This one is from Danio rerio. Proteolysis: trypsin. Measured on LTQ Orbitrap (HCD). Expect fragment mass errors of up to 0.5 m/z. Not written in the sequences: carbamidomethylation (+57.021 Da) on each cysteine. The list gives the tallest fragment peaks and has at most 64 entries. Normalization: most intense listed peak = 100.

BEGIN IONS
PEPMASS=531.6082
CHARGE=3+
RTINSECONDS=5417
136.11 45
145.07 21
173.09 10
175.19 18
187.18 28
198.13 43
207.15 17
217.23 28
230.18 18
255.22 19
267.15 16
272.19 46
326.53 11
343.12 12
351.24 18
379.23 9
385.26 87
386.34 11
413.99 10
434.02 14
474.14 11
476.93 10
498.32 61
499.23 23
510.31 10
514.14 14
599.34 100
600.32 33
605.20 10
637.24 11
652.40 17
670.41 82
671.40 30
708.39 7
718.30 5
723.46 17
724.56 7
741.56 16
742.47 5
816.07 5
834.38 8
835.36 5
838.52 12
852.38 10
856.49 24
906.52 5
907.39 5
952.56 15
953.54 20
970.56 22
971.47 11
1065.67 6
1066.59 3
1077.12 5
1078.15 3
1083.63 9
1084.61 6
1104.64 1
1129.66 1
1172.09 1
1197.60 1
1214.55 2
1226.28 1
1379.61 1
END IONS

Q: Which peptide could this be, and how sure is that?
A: GSAYMINDAATILPR (0.99)

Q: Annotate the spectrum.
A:
m/z 136.11: imm Y
m/z 145.07: b2
m/z 175.19: y1
m/z 198.13: b3-H2O
m/z 255.22: y2-NH3
m/z 272.19: y2
m/z 379.23: b4
m/z 385.26: y3
m/z 386.34: y3 M+1
m/z 476.93: y9-H2O++
m/z 498.32: y4
m/z 499.23: y4 M+1
m/z 510.31: b5
m/z 599.34: y5
m/z 600.32: y5 M+1
m/z 605.20: b6-H2O or b12++
m/z 652.40: y6-H2O or b13-H2O++
m/z 670.41: y6
m/z 671.40: y6 M+1
m/z 723.46: y7-H2O
m/z 724.56: y7-H2O M+1
m/z 741.56: y7
m/z 742.47: y7 M+1
m/z 834.38: b8-H2O
m/z 838.52: y8-H2O
m/z 852.38: b8
m/z 856.49: y8
m/z 906.52: b9-NH3
m/z 952.56: y9-H2O
m/z 953.54: y9-NH3
m/z 970.56: y9
m/z 971.47: y9 M+1
m/z 1065.67: y10-H2O
m/z 1083.63: y10
m/z 1084.61: y10 M+1
m/z 1214.55: y11